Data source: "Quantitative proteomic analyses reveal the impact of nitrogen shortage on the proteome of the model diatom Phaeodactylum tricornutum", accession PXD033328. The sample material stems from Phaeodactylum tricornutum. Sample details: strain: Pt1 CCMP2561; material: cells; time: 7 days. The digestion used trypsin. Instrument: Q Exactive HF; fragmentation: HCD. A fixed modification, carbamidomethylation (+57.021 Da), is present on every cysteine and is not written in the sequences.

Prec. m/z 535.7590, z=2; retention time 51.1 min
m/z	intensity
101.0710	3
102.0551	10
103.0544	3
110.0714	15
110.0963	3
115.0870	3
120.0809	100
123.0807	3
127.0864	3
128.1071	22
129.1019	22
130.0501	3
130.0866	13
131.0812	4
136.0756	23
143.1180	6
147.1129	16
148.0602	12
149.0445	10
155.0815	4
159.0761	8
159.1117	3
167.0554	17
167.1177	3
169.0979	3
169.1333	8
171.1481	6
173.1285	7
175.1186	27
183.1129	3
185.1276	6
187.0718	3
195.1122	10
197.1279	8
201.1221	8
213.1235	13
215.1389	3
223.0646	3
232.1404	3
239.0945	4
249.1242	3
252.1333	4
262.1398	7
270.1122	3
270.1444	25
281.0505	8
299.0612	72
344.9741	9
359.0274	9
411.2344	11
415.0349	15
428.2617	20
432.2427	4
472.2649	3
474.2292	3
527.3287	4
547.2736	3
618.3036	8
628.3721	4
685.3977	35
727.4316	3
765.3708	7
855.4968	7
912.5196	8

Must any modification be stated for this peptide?
Negative.

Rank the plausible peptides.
{"TGFFADGIDK": 0.99}

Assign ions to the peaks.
{"120.0809": "Imm-F", "129.1019": "y1-H2O", "130.0866": "y1-NH3", "131.0812": "a2", "147.1129": "y1", "159.0761": "b2", "262.1398": "y2", "432.2427": "y4", "547.2736": "y5", "618.3036": "y6", "765.3708": "y7"}

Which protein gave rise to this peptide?
Pyruvate kinase (PK4, Q2TSW7), residues 106 to 115.

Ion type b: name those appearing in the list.
b2.